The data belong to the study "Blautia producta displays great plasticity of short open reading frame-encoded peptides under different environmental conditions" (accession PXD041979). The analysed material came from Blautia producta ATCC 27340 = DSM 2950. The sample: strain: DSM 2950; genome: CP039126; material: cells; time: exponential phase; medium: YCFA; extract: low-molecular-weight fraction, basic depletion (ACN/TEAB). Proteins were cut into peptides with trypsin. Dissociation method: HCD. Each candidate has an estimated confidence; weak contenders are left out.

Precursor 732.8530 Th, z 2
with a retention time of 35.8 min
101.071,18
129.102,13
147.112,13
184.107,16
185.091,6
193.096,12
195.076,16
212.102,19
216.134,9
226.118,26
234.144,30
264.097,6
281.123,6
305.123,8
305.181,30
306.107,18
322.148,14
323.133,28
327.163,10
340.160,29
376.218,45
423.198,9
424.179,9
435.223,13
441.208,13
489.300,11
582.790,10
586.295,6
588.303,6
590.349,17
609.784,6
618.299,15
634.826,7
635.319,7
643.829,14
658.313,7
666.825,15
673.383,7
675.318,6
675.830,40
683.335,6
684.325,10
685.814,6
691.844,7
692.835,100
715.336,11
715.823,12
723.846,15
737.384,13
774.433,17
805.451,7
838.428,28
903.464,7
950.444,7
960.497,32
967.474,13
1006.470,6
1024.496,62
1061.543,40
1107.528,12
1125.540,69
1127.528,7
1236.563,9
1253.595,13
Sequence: NPQTGETM(+15.99)TIAASK (almost certain, 99%)
Elemental formula: C59H101N17O24S
Precursor error: -0.8 ppm
Bonds covered: 13 of 13
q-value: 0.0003
Source protein: HU family DNA-binding protein (GXM18_22690, A0ABX6JHC0)
Protein positions: 62-75
Protein's organism: Blautia producta
Residues whose order the peaks leave open: none
Interpreted peaks:
101.071,18 [imm(Q)]
129.102,13 [y1-H2O]
147.112,13 [y1]
184.107,16 [a2]
185.091,6 [none]
193.096,12 [none]
195.076,16 [b2-NH3]
212.102,19 [b2]
216.134,9 [y2-H2O]
226.118,26 [int(PQ)]
234.144,30 [y2]
264.097,6 [none]
281.123,6 [none]
305.123,8 [none]
305.181,30 [y3]
306.107,18 [none]
322.148,14 [b3-H2O]
323.133,28 [b3-NH3]
327.163,10 [int(PQT)]
340.160,29 [b3]
376.218,45 [y4]
423.198,9 [b4-H2O]
424.179,9 [b4-NH3]
435.223,13 [none]
441.208,13 [b4]
489.300,11 [y5]
582.790,10 [none]
586.295,6 [none]
588.303,6 [none]
590.349,17 [y6]
609.784,6 [none]
618.299,15 [y12-H2O++]
634.826,7 [none]
635.319,7 [none]
643.829,14 [y13-CH4SO++]
658.313,7 [none]
666.825,15 [y13-H2O++]
673.383,7 [y7-CH4SO]
675.318,6 [none]
675.830,40 [y13++]
683.335,6 [none]
684.325,10 [none]
685.814,6 [none]
691.844,7 [none]
692.835,100 [none]
715.336,11 [none]
715.823,12 [none]
723.846,15 [prec-H2O++]
737.384,13 [y7]
774.433,17 [y8-CH4SO]
805.451,7 [none]
838.428,28 [y8]
903.464,7 [none]
950.444,7 [y9-NH3]
960.497,32 [y10-CH4SO]
967.474,13 [y9]
1006.470,6 [none]
1024.496,62 [y10]
1061.543,40 [y11-CH4SO]
1107.528,12 [y11-H2O]
1125.540,69 [y11]
1127.528,7 [none]
1236.563,9 [y12-NH3]
1253.595,13 [y12]